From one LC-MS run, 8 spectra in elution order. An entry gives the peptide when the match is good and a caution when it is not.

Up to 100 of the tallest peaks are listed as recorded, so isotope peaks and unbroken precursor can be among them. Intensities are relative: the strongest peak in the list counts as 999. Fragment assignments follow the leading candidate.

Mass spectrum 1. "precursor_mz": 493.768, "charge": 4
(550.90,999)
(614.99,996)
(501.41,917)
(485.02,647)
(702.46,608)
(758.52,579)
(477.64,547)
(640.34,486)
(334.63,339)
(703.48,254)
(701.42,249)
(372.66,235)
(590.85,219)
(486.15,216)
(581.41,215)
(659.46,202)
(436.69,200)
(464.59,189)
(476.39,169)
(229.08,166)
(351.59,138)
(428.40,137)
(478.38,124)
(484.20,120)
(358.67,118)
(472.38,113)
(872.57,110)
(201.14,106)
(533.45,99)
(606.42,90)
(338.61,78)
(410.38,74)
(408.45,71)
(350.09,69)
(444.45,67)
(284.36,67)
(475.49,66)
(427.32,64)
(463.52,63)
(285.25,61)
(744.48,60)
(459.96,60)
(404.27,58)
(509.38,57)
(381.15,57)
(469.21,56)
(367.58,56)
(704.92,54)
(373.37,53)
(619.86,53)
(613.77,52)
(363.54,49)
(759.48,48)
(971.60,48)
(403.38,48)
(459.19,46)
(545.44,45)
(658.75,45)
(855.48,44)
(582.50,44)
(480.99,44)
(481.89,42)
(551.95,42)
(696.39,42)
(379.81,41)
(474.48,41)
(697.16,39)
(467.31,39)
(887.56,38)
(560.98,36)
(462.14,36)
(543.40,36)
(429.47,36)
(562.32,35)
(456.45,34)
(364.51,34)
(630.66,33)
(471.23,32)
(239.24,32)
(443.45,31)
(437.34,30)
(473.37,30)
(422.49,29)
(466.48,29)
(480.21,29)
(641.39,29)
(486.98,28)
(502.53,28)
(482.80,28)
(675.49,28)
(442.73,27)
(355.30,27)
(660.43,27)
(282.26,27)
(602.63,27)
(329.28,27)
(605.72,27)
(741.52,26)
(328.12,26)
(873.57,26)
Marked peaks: y8 3+ = 334.63; b7 2+ = 372.66; b8 2+ = 436.69; y11 3+ = 464.59; b5 = 467.31; y8 2+ = 501.41; y9 2+ or y14 3+ = 550.90; b6 = 581.41; b6 13C = 582.50; y10 2+ = 614.99; y5-NH3 = 659.46; y5-NH3 13C = 660.43; b8 = 872.57; b8 13C = 873.57; b9 = 971.60
Ranking:
1) R[Label:13C(6)15N(4)]VGGSNYQVPVEVR[Label:13C(6)15N(4)]PER[Label:13C(6)15N(4)] (0.99)
Mods: a heavy SILAC label on R1, a heavy SILAC label on R14 and a heavy SILAC label on R17
Chemical formula: C65[13C]18H136N16[15N]12O26
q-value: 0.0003
Observed mass: 1971.043 Da

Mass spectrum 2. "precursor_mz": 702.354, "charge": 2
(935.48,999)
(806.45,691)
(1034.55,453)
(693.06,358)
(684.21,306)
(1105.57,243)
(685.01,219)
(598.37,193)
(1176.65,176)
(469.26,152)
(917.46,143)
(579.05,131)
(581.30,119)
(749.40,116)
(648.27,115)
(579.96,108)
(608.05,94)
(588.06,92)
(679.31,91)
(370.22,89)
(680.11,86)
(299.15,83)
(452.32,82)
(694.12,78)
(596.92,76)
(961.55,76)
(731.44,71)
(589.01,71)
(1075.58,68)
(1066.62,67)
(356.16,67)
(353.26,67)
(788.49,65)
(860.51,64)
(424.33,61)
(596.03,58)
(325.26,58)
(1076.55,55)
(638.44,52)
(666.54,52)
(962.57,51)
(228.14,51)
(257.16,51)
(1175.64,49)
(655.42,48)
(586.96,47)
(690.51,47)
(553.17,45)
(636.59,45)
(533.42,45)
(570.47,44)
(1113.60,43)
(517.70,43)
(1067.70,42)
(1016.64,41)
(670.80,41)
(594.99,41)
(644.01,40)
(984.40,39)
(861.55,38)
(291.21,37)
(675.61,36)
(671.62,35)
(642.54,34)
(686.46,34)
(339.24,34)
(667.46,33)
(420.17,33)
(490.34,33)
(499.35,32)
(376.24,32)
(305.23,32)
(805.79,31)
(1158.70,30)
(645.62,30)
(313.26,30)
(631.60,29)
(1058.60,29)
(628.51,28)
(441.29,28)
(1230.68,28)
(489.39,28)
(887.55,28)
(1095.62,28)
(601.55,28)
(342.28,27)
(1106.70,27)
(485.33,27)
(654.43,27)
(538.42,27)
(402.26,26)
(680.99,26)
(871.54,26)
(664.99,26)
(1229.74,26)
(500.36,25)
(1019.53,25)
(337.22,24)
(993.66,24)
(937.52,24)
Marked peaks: -
Ranking: unidentified
Observed mass: 1402.693 Da

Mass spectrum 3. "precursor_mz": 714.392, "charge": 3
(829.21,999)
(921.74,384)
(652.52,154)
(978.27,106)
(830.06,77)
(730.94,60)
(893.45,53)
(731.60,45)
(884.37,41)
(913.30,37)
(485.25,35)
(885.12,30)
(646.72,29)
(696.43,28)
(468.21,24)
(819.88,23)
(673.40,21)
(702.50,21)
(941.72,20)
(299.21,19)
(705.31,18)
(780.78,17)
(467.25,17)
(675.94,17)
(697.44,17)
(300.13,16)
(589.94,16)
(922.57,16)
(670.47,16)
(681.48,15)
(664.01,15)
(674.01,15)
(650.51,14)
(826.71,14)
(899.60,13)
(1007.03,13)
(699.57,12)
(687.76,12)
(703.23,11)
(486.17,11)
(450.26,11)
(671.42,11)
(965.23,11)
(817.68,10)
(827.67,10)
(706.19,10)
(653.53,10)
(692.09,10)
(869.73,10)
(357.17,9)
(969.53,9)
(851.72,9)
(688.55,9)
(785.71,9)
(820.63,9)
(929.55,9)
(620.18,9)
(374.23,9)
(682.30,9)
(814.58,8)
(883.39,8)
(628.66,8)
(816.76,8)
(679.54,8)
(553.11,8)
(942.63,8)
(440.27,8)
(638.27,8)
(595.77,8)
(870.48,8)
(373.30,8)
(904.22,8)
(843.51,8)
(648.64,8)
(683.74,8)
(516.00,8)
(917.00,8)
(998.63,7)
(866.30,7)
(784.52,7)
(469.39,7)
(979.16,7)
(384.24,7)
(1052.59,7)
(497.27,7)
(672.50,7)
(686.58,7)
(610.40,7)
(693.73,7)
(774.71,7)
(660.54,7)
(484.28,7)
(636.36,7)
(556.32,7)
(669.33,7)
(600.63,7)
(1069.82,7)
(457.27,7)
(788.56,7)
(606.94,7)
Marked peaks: b5-NH3 = 468.21; b5-NH3 13C = 469.39; b5 = 485.25; b5 13C = 486.17; y18 3+ = 652.52; y12 2+ = 673.40; y13 2+ = 730.94; y15-H2O 2+ = 819.88; y15 2+ = 829.21; y16 2+ = 893.45; y17 2+ = 921.74; b18 2+ = 941.72; y18 2+ = 978.27
Ranking:
1) GEIGQPVN[Deamidated]GFNKDLQAVILK (0.85)
2) GEIGQPVNGFN[Deamidated]KDLQAVILK (0.10)
Too few site-determining ions to place the modification firmly.
Mods: deamidation on N8
Chemical formula: C96H157N25O30
Observed mass: 2140.154 Da

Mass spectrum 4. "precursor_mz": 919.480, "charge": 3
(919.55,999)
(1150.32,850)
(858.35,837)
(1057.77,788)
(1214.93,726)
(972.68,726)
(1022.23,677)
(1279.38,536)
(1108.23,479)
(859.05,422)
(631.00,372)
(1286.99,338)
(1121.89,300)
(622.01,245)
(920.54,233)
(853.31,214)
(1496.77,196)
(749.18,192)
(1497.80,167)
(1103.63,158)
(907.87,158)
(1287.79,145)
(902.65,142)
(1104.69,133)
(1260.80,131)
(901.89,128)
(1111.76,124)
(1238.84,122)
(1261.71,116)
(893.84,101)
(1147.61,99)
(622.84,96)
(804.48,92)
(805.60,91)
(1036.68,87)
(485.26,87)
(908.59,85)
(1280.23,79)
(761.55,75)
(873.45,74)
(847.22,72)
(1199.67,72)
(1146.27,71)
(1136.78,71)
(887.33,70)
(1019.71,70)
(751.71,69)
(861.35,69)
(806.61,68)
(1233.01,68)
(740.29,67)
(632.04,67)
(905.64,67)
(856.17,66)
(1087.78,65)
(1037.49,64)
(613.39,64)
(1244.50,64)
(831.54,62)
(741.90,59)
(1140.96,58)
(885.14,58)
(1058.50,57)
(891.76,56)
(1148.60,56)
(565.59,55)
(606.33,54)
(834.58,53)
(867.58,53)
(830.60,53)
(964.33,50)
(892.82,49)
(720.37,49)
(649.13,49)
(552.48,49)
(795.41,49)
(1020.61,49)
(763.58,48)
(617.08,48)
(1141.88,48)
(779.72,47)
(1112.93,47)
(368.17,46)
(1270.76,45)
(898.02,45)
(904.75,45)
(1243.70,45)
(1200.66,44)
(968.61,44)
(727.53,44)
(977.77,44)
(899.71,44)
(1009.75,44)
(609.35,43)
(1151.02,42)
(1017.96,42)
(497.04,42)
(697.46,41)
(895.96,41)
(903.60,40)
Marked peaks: b4 = 485.26; b11 2+ = 631.00; y13 2+ = 749.18; y6 = 763.58; b14 2+ = 779.72; b7 = 804.48; b15 2+ = 861.35; b8 = 905.64; b9 = 1019.71; b9 13C = 1020.61; y9 = 1036.68; y9 13C = 1037.49; y19 2+ = 1108.23; y20 2+ = 1136.78; b10 = 1147.61; b10 13C = 1148.60; y10 = 1199.67; y10 13C = 1200.66; b11 = 1260.80; b11 13C = 1261.71; y11 = 1286.99; y11 13C = 1287.79; y13 = 1496.77; y13 13C = 1497.80
Ranking:
1) NRVDGYVTNKLPLSYN[Deamidated]GTIIDQFK (0.90)
Mods: deamidation on N16
Chemical formula: C124H194N32O39
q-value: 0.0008
Observed mass: 2755.418 Da

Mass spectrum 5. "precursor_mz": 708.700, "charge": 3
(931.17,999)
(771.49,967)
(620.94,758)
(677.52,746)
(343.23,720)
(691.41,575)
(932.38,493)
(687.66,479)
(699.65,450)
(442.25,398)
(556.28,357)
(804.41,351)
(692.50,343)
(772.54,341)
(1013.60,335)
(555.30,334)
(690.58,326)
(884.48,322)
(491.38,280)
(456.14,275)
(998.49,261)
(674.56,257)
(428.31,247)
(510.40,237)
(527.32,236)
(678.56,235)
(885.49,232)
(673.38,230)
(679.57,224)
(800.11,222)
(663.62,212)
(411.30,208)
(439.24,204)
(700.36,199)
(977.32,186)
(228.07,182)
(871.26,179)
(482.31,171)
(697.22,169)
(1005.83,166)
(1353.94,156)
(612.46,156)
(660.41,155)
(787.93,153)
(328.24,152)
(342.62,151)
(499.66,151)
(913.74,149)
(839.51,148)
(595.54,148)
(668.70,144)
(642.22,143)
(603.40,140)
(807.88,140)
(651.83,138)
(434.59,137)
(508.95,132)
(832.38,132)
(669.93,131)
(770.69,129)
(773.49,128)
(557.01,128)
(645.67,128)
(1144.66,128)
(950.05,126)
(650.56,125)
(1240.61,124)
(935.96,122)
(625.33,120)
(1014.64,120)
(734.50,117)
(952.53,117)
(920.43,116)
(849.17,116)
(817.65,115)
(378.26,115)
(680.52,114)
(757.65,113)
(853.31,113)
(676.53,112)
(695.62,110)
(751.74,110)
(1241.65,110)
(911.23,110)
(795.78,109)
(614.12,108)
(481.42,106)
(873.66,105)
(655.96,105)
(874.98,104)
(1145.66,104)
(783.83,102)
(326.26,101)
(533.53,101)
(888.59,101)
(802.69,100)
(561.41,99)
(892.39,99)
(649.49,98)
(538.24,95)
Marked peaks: b9 2+ = 556.28; y5 = 561.41; b5 = 642.22; y6 = 674.56; b11 2+ = 677.52; y7 = 771.49; y7 13C = 772.54; y8 = 884.48; y8 13C = 885.49; b15 2+ = 913.74; b8 = 998.49; y9 = 1013.60; y9 13C = 1014.64; b10 = 1240.61; b10 13C = 1241.65
Ranking:
1) HDFNQQDLIEIPIVYGSK[Label:13C(6)15N(2)] (0.99)
Mods: a heavy SILAC label on K18
Chemical formula: C90[13C]6H146N22[15N]2O30
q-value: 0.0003
Observed mass: 2123.078 Da

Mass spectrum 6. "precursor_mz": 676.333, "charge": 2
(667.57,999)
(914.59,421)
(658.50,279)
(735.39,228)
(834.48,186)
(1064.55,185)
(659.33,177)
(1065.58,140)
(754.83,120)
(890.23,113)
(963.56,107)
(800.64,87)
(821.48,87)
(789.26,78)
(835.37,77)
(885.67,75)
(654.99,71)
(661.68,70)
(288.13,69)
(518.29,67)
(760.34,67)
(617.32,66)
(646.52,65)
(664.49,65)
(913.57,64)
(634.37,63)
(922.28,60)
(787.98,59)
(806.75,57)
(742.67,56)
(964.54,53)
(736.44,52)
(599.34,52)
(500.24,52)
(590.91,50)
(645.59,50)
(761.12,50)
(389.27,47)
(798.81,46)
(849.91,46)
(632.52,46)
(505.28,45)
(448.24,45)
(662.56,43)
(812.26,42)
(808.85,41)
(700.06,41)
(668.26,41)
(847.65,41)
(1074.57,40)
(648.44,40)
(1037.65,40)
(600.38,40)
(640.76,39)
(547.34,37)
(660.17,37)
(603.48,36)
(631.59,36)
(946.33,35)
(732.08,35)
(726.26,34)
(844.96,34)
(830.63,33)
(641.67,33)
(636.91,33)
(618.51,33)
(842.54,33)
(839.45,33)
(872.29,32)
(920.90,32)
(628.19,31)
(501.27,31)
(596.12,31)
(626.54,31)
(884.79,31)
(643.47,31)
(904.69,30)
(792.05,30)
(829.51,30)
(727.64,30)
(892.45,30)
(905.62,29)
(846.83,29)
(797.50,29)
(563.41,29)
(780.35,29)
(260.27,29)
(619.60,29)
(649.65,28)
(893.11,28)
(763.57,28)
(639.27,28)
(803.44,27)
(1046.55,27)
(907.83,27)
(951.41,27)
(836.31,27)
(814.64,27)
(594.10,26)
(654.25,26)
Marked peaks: b2 = 288.13; b3 = 389.27; b4-H2O = 500.24; y4 = 505.28; b4 = 518.29; b5-H2O = 599.34; y5 = 634.37; precursor-H2O 2+ = 667.57; y6 = 735.39; y6 13C = 736.44; y7 = 834.48; y7 13C = 835.37; y8 = 963.56; y8 13C = 964.54; y9 = 1064.55; y9 13C = 1065.58; b9 = 1074.57
Ranking:
1) [Delta:H(2)C(2)]-FNTEVTENLMK (0.85)
2) anything else (0.15)
Mods: an acetaldehyde adduct on the N-terminus
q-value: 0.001
Observed mass: 1350.651 Da

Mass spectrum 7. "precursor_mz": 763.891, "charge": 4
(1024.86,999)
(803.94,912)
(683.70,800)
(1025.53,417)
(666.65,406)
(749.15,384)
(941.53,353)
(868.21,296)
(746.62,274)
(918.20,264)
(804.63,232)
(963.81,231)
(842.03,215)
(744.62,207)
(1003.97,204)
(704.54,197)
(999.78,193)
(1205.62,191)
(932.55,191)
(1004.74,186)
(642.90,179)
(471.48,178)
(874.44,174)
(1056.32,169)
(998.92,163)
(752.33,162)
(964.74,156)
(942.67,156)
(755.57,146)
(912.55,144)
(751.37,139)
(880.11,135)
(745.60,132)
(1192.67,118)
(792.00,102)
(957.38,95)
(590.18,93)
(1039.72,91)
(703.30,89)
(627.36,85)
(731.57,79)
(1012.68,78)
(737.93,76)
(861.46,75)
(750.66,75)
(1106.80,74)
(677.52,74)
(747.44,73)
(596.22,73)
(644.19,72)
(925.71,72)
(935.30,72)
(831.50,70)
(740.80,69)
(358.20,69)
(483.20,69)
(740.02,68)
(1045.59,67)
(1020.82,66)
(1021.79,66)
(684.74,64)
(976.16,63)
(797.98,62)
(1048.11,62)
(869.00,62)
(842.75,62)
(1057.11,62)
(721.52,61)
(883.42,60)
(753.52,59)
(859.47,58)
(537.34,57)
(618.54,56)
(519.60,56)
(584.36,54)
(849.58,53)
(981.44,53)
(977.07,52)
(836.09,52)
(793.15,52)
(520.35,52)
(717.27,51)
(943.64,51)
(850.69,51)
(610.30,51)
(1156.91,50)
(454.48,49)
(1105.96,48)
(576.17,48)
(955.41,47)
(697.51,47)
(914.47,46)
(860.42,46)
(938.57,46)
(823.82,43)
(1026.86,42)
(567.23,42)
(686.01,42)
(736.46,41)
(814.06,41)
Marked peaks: y17 3+ = 642.90; b5 = 644.19; y18 3+ or b12 2+ = 666.65; y22 3+ = 803.94; y23 3+ or b7 = 842.03; y15 2+ = 861.46; y8 = 941.53; y8 13C = 942.67; b17 2+ = 957.38; y18 2+ = 998.92; b9 or b19 2+ = 1056.32; y20 2+ = 1105.96; y22 2+ = 1205.62
Ranking:
1) [Delta:H(2)C(2)]-QFNNNPTTIAGFHLDTDQAPVLDELKK (0.65)
2) anything else (0.35)
Observed mass: 3051.535 Da

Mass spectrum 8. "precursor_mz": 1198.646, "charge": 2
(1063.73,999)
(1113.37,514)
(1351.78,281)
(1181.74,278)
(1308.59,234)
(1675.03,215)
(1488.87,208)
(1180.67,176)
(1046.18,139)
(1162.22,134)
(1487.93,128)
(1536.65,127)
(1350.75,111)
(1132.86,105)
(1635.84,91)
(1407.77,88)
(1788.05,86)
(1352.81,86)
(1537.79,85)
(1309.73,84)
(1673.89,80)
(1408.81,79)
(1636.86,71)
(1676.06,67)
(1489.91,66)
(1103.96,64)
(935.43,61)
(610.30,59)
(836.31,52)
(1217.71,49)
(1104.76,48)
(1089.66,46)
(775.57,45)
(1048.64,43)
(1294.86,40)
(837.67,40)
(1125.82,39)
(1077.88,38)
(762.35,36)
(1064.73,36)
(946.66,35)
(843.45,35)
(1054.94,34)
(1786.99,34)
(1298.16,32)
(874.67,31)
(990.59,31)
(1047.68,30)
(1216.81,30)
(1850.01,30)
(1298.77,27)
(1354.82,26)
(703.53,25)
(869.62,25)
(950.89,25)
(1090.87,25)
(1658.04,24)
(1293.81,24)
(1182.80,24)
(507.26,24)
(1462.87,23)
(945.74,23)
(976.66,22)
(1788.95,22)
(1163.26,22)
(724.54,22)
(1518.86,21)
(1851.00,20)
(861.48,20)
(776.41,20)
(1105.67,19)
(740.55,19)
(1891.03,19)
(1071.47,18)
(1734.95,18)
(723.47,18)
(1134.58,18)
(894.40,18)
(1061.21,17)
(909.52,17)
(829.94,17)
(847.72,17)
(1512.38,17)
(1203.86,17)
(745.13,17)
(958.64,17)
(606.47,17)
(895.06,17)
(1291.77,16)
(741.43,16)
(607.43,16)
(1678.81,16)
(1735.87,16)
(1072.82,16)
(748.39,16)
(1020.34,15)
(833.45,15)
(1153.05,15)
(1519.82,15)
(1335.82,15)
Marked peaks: b5 = 610.30; y14 2+ = 837.67; y10 = 1180.67; y11 = 1293.81; y12 = 1350.75; y13 = 1487.93; y14 = 1673.89; y15 = 1786.99
Ranking:
1) [Carbamidomethyl]-DVPQIIWHGLPLTEAFLFSR (0.35)
2) anything else (0.65)
Observed mass: 2395.277 Da

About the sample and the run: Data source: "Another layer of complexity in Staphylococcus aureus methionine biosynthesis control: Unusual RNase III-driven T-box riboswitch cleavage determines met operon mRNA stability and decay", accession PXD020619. Organism: Staphylococcus aureus subsp. aureus str. Newman. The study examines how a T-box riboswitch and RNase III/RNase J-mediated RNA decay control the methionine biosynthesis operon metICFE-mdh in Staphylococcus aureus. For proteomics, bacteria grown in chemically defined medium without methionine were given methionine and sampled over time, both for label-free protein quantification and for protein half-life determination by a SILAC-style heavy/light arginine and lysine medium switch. The digest was prepared with trypsin. Method used for fragmentation: CID. Fragment m/z values are accurate only to about 0.5.